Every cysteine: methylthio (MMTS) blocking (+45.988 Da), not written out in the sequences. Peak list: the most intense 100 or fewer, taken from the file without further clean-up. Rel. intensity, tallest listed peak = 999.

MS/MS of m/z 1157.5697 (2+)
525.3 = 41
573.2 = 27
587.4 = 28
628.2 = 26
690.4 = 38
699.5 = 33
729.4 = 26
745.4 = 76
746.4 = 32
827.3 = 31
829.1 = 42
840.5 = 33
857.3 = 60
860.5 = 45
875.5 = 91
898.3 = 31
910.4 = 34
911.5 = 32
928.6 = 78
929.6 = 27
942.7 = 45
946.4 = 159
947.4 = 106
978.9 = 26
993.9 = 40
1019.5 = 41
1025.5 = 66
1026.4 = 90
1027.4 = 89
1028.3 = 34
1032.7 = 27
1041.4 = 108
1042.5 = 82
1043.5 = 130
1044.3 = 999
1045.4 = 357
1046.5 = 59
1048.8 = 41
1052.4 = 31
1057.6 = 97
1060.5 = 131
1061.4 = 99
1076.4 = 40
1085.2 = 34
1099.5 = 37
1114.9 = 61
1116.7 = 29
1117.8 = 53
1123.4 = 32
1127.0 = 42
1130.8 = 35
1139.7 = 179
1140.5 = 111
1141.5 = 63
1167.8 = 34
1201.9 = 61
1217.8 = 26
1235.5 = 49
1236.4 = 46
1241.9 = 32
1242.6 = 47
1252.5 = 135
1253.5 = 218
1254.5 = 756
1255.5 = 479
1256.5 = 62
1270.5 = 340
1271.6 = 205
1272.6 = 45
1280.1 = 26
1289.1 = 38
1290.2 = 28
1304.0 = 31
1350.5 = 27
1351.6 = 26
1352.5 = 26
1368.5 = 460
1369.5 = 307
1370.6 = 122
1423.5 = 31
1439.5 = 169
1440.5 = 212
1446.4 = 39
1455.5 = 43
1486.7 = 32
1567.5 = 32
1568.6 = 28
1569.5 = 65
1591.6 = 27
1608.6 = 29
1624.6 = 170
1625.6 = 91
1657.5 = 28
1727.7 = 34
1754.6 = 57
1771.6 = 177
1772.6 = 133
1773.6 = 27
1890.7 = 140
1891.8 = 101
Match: VTQTIFGQANPLPSDSAYNYK (99%)
Modified residues: none
Chemical formula: C104H156N26O34
Calculated monoisotopic mass: 2313.1277 Da
Mass error: -1.2 ppm
Matched intensity: 67%
Bonds covered: 11 of 20
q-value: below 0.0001
Protein: Laminin subunit gamma-2 (BEMITA_LOCUS5419, A0A9P0G4M0)
Protein positions: 299-319
Organism: Bemisia tabaci
Observed mass: 2313.125 Da
Peak annotations: y6 (745.4); y9 (1044.3); y11 (1254.5); y12 (1368.5); y13 (1439.5); y14 (1567.5); y15 (1624.6); y16 (1771.6); y19++ (1057.6); b6 (690.4); b8 (875.5); b9 (946.4); b10 (1060.5); b12 (1270.5); b15 (1569.5); b17 (1727.7); b18 (1890.7); y9-H2O (1026.4); y16-NH3 (1754.6); b5-H2O (525.3); b8-H2O (857.3); b10-NH3 (1043.5); b12-H2O (1252.5); b12-NH3 (1253.5); y6 isotope (746.4); y9 isotope (1045.4); b10 isotope (1061.4); y11 isotope (1255.5); b12 isotope (1271.6); y12 isotope (1369.5); y14 isotope (1568.6); y15 isotope (1625.6); y16 isotope (1772.6); b18 isotope (1891.8)

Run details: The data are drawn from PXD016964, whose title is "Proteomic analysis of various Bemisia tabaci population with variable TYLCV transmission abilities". The sample was sourced from Bemisia tabaci. Experimental condition: material: whole adult insects; medium: cotton seedlings. Protein digestion was performed with trypsin. Instrument: LTQ Orbitrap Velos. Fragments were measured at unit resolution, so match them within 0.5 m/z.